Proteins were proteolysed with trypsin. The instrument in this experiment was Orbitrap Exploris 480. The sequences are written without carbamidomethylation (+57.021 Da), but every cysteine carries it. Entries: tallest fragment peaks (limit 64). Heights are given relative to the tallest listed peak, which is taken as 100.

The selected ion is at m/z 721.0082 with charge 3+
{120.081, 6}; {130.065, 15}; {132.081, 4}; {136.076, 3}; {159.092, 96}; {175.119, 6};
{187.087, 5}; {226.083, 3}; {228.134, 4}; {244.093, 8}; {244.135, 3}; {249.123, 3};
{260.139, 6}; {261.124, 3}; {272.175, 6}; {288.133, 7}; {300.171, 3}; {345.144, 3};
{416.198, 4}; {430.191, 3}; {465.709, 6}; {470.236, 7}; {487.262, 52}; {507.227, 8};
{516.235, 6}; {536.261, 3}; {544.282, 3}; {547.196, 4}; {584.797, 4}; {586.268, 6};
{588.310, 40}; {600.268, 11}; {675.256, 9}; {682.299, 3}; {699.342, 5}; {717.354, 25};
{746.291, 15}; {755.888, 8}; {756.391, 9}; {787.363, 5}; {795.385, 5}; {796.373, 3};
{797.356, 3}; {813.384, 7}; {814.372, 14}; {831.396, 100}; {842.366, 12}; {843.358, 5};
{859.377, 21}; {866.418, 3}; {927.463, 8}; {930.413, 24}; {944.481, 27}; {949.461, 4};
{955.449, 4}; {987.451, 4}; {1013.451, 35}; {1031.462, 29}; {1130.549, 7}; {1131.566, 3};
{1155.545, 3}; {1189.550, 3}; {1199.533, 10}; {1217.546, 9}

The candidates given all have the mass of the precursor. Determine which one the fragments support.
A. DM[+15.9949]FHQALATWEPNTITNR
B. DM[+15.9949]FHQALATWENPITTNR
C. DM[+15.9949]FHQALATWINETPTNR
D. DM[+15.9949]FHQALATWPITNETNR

C, namely DM[+15.9949]FHQALATWINETPTNR. Series b and y, matched ions: 13 for A, 13 for B, 20 for C and 13 for D.

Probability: 0.99
Identified fragments: imm. F 120.08, imm. W 159.09, y(1) 175.12, internal NE-H2O 226.08, internal IN 228.13, internal NE 244.09, y(4)^2+ 244.14, internal TW-CO 260.14, internal WI-CO 272.18, internal TW 288.13, internal WI 300.17, y(7)^2+ 416.20, b(7)^2+ 430.19, b(8)^2+ 465.71, y(4)-NH3 470.24, y(4) 487.26, b(9)-H2O^2+ 507.23, b(9)^2+ 516.24, b(4) 547.20, y(5) 588.31, b(10)-H2O^2+ 600.27, b(5) 675.26, b(6)-CH4SO 682.30, y(6)-H2O 699.34, y(6) 717.35, b(6) 746.29, b(13)^2+ 787.36, y(7)-H2O 813.38, y(7)-NH3 814.37, y(7) 831.40, b(7) 859.38, b(8)-CH4SO 866.42, b(8) 930.41, y(8) 944.48, b(9)-H2O 1013.45, b(9) 1031.46, y(9) 1130.55, a(10) 1189.55, b(10)-H2O 1199.53, b(10) 1217.55